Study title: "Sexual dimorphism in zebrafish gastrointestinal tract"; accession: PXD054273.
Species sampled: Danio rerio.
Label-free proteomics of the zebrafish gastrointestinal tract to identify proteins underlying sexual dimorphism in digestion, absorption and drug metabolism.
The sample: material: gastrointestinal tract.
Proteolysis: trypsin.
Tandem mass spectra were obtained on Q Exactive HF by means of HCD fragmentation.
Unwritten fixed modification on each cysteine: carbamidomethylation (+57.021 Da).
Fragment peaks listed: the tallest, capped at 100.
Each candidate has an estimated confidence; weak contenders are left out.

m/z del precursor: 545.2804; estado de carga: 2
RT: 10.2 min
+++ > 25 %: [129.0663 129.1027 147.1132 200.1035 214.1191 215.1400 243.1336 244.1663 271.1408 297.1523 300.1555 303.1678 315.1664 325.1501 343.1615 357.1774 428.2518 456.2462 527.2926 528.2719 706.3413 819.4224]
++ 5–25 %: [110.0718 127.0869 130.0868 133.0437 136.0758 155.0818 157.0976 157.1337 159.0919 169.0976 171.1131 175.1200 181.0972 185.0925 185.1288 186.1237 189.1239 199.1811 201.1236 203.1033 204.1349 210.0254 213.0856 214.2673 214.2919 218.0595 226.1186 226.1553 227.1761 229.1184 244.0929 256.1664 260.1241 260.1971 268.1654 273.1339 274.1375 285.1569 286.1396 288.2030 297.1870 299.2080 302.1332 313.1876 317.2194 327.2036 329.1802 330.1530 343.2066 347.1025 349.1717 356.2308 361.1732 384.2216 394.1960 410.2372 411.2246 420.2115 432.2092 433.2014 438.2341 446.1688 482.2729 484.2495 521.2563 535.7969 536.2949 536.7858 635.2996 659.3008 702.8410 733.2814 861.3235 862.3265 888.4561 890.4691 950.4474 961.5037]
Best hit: GAAAIANTASDK
Estimated probability: 0.99
Monoisotopic mass: 1088.5462 Da
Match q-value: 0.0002
Source protein: Exportin-2 (cse1l, Q7SZC2)
Location: 715-726
Observed mass: 1088.546 Da
Order not shown by the fragments: G1-A2, S10-D11
Ions assigned:
129.07	b2
129.10	y1-H2O
130.09	y1-NH3
147.11	y1
200.10	b3
271.14	b4
349.17	y3
356.23	a5
384.22	b5
420.21	y4
521.26	y5
635.30	y6
706.34	y7
819.42	y8
890.47	y9
961.50	y10